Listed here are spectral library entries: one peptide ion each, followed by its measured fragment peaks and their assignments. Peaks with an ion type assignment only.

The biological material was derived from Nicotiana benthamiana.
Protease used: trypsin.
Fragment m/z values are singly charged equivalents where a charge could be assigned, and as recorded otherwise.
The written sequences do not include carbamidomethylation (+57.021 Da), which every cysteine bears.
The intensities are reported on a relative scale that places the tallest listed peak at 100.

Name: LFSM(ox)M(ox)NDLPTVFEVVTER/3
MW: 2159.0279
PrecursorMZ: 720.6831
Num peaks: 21
102.055 11 imm. E
120.081 75 imm. F
171.113 15 int. PT-CO
175.119 22 y1
181.097 26 int. PT-H2O
199.108 13 int. PT
233.165 16 a2
277.118 18 int. FE
405.210 16 y3
504.278 24 y4
603.346 41 y5
732.388 41 y6
871.332 35 b7
879.456 100 y7
978.528 22 y8
984.415 28 b8
1079.573 12 y9
1158.623 11 y10-H2O
1164.508 12 b10-H2O
1176.627 54 y10
1263.574 14 b11-H2O
Est. probability: 0.99

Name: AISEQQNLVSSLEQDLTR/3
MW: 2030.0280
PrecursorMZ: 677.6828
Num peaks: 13
157.133 43 a2
175.119 36 y1
185.128 20 b2
389.250 13 y3
504.277 14 y4
632.336 35 y5
761.378 62 y6
771.362 31 b7
874.466 17 y7
884.446 30 b8
961.496 21 y8
1048.526 100 y9
1147.596 19 y10
Est. probability: 0.99

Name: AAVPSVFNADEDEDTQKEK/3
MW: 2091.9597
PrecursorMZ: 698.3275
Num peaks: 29
102.055 4 imm. E
115.086 7 a2
120.081 8 imm. F
129.102 8 y1-H2O
143.081 15 b2
147.113 7 y1
157.097 5 int. PS-CO
167.081 5 int. PS-H2O
185.092 11 int. PS
186.087 5 int. NA
197.128 11 int. VP
230.113 8 int. TQ
242.149 10 b3
266.150 8 int. VPS-H2O
276.155 4 y2
284.160 8 int. VPS
633.354 8 y5
748.384 4 y6
992.450 7 y8
1121.494 8 y9
1236.517 11 y10
1307.561 8 y11
1421.604 22 y12
1568.670 30 y13
1667.740 17 y14
1736.755 5 y15-H2O
1754.769 29 y15
1833.801 16 y16-H2O
1851.821 100 y16
Est. probability: 0.99